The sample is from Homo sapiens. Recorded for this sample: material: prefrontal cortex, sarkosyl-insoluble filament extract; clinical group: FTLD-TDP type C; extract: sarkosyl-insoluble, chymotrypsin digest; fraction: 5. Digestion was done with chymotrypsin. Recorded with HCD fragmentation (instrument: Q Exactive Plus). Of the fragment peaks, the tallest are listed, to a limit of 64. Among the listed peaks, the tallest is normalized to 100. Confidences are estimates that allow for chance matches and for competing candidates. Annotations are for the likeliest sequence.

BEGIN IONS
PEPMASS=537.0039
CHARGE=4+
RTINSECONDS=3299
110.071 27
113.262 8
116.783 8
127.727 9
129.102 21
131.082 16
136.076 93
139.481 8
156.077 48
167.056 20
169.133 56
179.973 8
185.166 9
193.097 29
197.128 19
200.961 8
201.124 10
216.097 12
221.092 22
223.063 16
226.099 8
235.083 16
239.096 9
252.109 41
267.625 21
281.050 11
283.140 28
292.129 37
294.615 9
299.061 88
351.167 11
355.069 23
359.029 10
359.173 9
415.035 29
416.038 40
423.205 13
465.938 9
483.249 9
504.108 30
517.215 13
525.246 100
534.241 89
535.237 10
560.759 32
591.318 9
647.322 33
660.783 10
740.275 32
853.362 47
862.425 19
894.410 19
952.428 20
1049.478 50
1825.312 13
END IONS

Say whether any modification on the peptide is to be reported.
Yes, record carbamidomethylation on C16.

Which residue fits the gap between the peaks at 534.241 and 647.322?
The gap amounts to 113.081; the matching residue is leucine or isoleucine (L/I) at residue mass 113.084.

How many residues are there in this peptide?
20 residues in total.

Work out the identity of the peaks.
156.077 y1, 740.275 y6, 853.362 y7, 952.428 y8, 1049.478 y9, 525.246 y9^2, 560.759 y10^2, 252.109 b2, 534.241 b5, 267.625 b5^2, 647.322 b6, 862.425 b9, 235.083 b2-NH3, 517.215 b5-NH3, 359.173 b7-NH3^2, 423.205 b9-NH3^2, 169.133 PV-CO internal, 193.097 GY-CO internal, 197.128 PV internal, 201.124 IS internal, 216.097 SAG internal, 221.092 GY internal, 283.140 PGQ internal, 292.129 AGY internal, 110.071 imm H, 136.076 imm Y

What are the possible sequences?
  NHPGQISAGYAPVLDC(cam)HTAH, 0.99

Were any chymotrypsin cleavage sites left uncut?
Count: 2. Location: after Y10 and L14.

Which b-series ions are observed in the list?
b2, b5, b6 and b9.

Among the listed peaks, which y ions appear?
y1, y6, y7, y8, y9 and y10.

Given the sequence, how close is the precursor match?
The calculated m/z is 537.0037, so the error is +0.3 ppm.